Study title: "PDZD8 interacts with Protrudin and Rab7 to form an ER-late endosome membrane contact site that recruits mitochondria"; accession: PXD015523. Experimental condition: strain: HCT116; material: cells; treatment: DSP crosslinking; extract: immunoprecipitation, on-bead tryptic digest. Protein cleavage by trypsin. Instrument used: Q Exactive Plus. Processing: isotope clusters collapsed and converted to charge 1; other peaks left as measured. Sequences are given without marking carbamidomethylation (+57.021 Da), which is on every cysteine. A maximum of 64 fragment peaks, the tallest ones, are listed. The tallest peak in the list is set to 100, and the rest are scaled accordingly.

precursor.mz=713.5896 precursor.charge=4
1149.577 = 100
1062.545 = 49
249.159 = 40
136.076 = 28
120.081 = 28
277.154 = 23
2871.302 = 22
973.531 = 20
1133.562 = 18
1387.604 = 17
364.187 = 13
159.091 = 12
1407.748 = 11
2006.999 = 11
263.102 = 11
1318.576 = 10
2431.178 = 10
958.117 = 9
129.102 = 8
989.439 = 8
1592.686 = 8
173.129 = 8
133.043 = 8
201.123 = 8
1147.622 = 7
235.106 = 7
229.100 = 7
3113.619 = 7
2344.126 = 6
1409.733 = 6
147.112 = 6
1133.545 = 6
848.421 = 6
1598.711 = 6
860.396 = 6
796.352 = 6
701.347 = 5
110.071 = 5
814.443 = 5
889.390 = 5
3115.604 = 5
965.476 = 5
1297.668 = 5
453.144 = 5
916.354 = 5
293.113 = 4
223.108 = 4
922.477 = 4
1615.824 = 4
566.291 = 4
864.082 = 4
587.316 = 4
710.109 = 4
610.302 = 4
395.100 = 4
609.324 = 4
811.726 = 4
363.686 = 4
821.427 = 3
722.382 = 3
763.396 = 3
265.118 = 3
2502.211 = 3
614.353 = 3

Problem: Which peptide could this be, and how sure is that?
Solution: FDSASSSYYLDMHSLPHVINPVESR
Reliability: very strong, 99%
Could also be: none

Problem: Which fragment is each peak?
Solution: 110.07 imm(H); 120.08 imm(F); 136.08 imm(Y); 235.11 a2; 263.10 b2; 587.32 y5; 701.35 y6; 814.44 y7; 864.08 b23^3+; 922.48 y16^2+; 1147.62 y10; 1615.82 y14; 2007.00 y17; 2344.13 y20; 2431.18 y21; 2502.21 y22